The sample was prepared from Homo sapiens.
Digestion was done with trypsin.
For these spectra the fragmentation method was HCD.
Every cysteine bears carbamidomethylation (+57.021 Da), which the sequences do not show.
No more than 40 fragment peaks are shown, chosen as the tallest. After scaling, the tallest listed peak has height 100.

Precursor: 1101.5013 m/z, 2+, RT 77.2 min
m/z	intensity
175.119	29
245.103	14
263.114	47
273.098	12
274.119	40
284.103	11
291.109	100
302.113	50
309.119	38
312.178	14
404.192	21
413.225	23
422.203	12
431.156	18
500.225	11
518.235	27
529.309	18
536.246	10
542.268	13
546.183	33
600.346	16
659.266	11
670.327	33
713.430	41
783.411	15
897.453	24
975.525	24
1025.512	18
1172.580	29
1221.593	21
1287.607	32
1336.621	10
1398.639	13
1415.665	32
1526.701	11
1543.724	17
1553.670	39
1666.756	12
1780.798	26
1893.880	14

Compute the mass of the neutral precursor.
Taking the proton mass 1.00728 off the m/z and then multiplying by 2 gives 2200.988 Da.

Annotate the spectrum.
175.119 (y1) | 291.109 (b2-H2O) | 309.119 (b2) | 404.192 (b3-H2O) | 422.203 (b3) | 518.235 (b4-H2O) | 529.309 (y5) | 536.246 (b4) | 600.346 (y6) | 713.430 (y7) | 975.525 (y9) | 1221.593 (y11) | 1336.621 (y12) | 1553.670 (y14) | 1666.756 (y15) | 1780.798 (y16) | 1893.880 (y17)

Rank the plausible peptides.
[Acetyl]-EHINLGCDMDFDIAGPSIR
Confidence: secure
Also possible: none

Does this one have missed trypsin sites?
It has none.

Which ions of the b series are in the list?
b2, b3 and b4.